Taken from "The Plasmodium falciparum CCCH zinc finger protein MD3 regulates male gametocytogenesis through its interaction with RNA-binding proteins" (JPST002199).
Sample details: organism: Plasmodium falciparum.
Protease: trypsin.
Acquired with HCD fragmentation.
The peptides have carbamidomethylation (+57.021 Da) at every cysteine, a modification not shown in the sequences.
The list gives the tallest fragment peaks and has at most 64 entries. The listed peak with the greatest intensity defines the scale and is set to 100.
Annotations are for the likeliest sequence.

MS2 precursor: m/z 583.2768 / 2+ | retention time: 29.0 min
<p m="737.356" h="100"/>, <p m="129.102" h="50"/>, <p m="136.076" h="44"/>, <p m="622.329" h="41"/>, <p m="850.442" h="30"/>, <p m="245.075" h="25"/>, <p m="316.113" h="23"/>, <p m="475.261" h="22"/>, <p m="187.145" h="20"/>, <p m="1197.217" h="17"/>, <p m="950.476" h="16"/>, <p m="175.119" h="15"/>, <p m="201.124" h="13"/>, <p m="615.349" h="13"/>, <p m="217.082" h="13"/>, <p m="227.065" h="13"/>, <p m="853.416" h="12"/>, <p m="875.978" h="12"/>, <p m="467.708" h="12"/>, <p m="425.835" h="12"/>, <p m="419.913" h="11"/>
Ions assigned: [(175.119, "y1"), (217.082, "a2"), (227.065, "b2-H2O"), (245.075, "b2"), (316.113, "b3"), (475.261, "y4"), (622.329, "y5"), (737.356, "y6"), (850.442, "y7")]
Best candidate: EDALDFSNVR [high]
Molecular formula: C49H76N14O19; Theoretical neutral mass: 1164.5411 Da; Precursor mass error: -1.8 ppm; Bond coverage: 6 of 9